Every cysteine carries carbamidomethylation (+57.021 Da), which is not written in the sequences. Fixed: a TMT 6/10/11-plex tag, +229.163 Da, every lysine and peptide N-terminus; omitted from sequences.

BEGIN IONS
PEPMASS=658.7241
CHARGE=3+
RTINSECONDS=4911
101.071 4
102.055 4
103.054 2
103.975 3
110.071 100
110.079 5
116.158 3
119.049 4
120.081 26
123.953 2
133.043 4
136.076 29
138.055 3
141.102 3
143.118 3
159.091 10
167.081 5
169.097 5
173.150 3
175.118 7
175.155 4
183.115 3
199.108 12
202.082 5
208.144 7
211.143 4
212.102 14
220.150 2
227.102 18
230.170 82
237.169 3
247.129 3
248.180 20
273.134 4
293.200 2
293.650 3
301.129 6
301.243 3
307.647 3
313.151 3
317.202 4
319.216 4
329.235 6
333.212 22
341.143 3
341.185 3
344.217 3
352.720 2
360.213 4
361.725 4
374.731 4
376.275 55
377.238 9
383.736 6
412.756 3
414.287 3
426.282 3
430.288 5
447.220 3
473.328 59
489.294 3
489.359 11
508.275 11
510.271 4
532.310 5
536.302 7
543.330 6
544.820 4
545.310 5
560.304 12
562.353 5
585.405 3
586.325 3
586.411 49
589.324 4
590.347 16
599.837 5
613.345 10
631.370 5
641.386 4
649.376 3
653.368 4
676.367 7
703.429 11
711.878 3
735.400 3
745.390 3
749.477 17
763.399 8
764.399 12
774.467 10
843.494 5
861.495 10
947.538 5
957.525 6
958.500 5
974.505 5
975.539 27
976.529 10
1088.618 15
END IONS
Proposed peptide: VNFLASNLHYPLK
Probability correct: 0.99
Modified residues: only the fixed ones; Chemical formula: C88[13C]8H150N20[15N]2O22; Calculated mass: 1973.1504 Da; Share of listed intensity explained: 53%; Cleavages seen: 11 of 12; Organism: Bos taurus; Order taken from the database: N2-F3
What each peak is: 110.071 is imm(H), 120.081 is imm(F), 136.076 is imm(Y), 202.082 is int. SN, 211.143 is int. PL, 230.170 is cleaved tag, 273.134 is int. HY-CO, 301.129 is int. HY, 301.243 is a1+, 329.235 is b1+, 376.275 is y1+, 489.359 is y2+, 562.353 is a3+, 586.411 is y3+, 590.347 is b3+, 613.345 is b9++, 703.429 is b4+, 749.477 is y4+, 774.467 is b5+, 843.494 is b6-H2O+, 861.495 is b6+, 957.525 is b7-H2O+, 958.500 is b7-NH3+, 975.539 is b7+, 1088.618 is b8+

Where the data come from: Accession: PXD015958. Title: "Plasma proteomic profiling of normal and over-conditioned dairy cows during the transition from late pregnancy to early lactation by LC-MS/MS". The material is from Bos taurus. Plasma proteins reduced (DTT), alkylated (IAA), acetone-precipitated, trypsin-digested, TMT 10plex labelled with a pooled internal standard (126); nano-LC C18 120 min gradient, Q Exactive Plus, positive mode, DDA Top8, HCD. Sample details: strain: Holstein; material: blood plasma. Proteins were digested with trypsin. Spectra from Q Exactive Plus.